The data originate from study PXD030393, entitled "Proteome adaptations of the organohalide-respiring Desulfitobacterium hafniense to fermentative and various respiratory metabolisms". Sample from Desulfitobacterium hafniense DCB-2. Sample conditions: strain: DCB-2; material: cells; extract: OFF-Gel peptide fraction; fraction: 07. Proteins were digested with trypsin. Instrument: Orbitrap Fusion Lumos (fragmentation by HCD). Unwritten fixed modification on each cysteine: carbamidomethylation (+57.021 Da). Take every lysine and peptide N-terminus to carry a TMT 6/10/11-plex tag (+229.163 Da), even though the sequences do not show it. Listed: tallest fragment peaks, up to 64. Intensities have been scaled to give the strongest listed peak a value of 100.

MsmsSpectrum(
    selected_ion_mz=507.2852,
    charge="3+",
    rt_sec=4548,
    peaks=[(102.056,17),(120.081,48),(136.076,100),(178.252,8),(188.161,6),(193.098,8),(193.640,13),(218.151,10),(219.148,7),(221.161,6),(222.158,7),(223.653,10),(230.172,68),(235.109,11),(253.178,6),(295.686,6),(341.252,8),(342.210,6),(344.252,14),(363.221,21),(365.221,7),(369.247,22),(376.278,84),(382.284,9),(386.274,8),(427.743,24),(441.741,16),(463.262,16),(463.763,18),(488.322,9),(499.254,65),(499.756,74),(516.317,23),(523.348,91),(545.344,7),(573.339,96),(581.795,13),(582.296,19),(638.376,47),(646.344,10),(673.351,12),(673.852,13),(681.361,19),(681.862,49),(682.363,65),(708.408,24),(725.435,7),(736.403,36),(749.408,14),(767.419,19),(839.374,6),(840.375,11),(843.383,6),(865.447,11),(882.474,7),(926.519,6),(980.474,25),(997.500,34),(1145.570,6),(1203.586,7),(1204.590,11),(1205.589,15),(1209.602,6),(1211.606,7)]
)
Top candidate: RFGYEDFK
Confidence in the match: 99%
Next best: none
Calculated monoisotopic mass: 1518.8237 Da | Precursor mass error: +6.6 ppm | Bond coverage: 6 of 7 | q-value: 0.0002 | Protein: Carboxynorspermidine decarboxylase (Dhaf_1556, B8FP81) | Protein's organism: Desulfitobacterium hafniense | Neutral mass: 1518.834 Da | Residues whose order the peaks leave open: F2-G3
Labelled peaks:
376.278	y1
523.348	y2
638.376	y3
767.419	y4
386.274	b1
193.640	b1^2
295.686	b3^2
882.474	b5
441.741	b5^2
997.500	b6
499.254	b6^2
749.408	y4-H2O
516.317	b2-NH3
573.339	b3-NH3
736.403	b4-NH3
865.447	b5-NH3
980.474	b6-NH3
102.056	imm. E
120.081	imm. F
136.076	imm. Y
230.172	whole tag
499.756	b6^2+i